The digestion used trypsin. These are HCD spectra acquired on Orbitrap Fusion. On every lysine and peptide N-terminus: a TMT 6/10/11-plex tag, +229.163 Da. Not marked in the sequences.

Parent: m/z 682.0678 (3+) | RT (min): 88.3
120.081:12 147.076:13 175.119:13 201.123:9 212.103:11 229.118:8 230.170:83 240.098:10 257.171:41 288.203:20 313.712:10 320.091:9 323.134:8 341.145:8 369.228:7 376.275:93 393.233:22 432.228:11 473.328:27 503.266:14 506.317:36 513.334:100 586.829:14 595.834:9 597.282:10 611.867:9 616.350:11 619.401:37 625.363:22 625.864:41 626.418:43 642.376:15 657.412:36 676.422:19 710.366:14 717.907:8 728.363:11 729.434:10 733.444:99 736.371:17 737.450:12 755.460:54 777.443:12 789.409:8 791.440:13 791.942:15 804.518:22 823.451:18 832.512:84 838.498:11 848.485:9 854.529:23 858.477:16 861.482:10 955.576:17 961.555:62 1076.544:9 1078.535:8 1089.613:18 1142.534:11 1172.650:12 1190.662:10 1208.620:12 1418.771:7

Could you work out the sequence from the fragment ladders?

The precursor's neutral mass is 2043.182 Da, given m/z 682.0678 and charge 3+.

y series | from C-terminus | start H2O + H+ (19.018):
y1 376.275: +357.257 = K(+229.16)
y2 513.334: +137.059 = H
y3 626.418: +113.084 = L/I
y4 755.460: +129.042 = E
y5 854.529: +99.069 = V
y6 955.576: +101.047 = T
Subtracting the last y ion from MH+: 1088.61 = a gap (residues unknown)

b-ion ladder, read starting at the N-terminus, from a single proton (1.007):
b1 393.233: +392.226 = Y with the terminal +229.16
b2 506.317: +113.084 = L/I
b3 619.401: +113.084 = L/I
b4 676.422: +57.021 = G
b5 733.444: +57.022 = G
b6 832.512: +99.068 = V
b7 961.555: +129.043 = E
b8 1089.613: +128.058 = Q
b9 1190.662: +101.049 = T
b11 1418.771: +228.109 = maybe D + L/I, or E + V, or M + P; order not shown
Gap from the last b ion to MH+ - H2O: 607.41 = a gap (residues unknown)

The matching peptide is YLIGGVEQTVELHK; 2043.177 Da is its calculated mass. The steps do not tell L from I, so the letters chosen there are not shown by the ladders.

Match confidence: 0.99
Labelled peaks:
376.275	y1
513.334	y2
257.171	y2^2
626.418	y3
313.712	y3^2
755.460	y4
854.529	y5
955.576	y6
393.233	b1
506.317	b2
619.401	b3
676.422	b4
733.444	b5
832.512	b6
961.555	b7
1089.613	b8
1190.662	b9
1418.771	b11
737.450	y4-H2O
369.228	y4-H2O^2
1172.650	b9-H2O
804.518	a6
201.123	int. TV
229.118	int. VE
230.170	whole tag